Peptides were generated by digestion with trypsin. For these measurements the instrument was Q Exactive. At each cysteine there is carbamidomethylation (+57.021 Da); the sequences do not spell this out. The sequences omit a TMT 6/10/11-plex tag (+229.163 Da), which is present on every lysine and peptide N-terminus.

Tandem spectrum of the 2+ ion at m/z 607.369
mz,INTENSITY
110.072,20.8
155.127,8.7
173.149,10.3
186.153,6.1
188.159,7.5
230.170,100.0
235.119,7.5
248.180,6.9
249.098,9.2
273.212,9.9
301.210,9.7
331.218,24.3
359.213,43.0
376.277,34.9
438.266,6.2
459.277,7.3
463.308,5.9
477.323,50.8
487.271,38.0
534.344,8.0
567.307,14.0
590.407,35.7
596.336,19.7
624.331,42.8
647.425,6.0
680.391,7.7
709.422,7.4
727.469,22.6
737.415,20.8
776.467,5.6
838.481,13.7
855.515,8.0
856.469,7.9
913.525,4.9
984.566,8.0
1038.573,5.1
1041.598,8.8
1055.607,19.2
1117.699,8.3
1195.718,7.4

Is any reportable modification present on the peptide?
No, none to report.

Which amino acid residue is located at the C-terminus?
K, lysine.

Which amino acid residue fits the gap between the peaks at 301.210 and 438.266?
A residue mass of 137.059, that of histidine (H), matches the observed gap of 137.056.

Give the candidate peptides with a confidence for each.
AHEIASK (confidence 99%)

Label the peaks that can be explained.
immonium H at 110.072, intact tag at 230.170, a1 at 273.212, b1 at 301.210, y1 at 376.277, b2 at 438.266, y2 at 463.308, y3 at 534.344, b3 at 567.307, y4 at 647.425, b4 at 680.391, y5 at 776.467, y6 at 913.525